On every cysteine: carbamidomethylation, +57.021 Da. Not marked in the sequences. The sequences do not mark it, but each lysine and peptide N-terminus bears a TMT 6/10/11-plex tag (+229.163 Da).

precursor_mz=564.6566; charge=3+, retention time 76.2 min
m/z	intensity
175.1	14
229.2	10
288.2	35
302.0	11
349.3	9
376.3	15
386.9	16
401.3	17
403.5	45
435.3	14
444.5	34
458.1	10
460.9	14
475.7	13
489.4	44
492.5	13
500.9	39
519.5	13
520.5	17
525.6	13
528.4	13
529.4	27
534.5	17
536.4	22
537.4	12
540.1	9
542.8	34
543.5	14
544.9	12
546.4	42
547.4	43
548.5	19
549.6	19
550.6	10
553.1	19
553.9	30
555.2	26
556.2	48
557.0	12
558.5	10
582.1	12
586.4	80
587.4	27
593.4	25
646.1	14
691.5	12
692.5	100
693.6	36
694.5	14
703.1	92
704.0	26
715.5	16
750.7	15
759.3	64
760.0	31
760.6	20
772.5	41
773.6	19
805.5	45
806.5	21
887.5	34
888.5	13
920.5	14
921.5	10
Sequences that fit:
#1 VTYVIDGEGQIIR (prob. 99%)
Modified residues: only the fixed ones | Molecular formula: C73[13C]4H127N18[15N]O23 | Calculated mass: 1690.9457 Da | Explained intensity: 57% | Bond coverage: 10 of 12 | Protein: thioredoxin-dependent peroxiredoxin (Synpcc7942_2180, Q31L59) | Neutral mass: 1690.948 Da | Order not shown by the fragments: V1-Y3
Assigned peaks:
- y1 +R, 175.1
- y2 +I, 288.2
- y3 +I, 401.3
- y4 +Q, 529.4
- y5 +G, 586.4
- y6 +E, 715.5
- y7 +G, 772.5
- y7++, 386.9
- y8 +D, 887.5
- y8++, 444.5
- y9++ +I, 500.9
- b3 +VTY, 593.4
- b4 +V, 692.5
- b5 +I, 805.5
- b6 +D, 920.5
- b6++, 460.9
- b7++ +G, 489.4
- b8++ +E, 553.9
- b11++ +GQI, 703.1
- b12++ +I, 759.3
- b8-H2O++, 544.9
- y5 iso1, 587.4
- b4 iso1, 693.6
- y7 iso1, 773.6
- b5 iso1, 806.5
- y8 iso1, 888.5
- b6 iso1, 921.5

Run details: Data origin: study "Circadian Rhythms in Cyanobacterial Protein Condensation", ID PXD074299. Sample from Synechococcus elongatus PCC 7942 = FACHB-805. Experimental condition: strain: PCC 7942; time: dawn; extract: soluble supernatant fraction. Digestion was done with trypsin. Fragmentation by CID; spectra measured on Orbitrap Fusion Lumos. Low-resolution MS/MS; allow 0.5 m/z on fragment masses.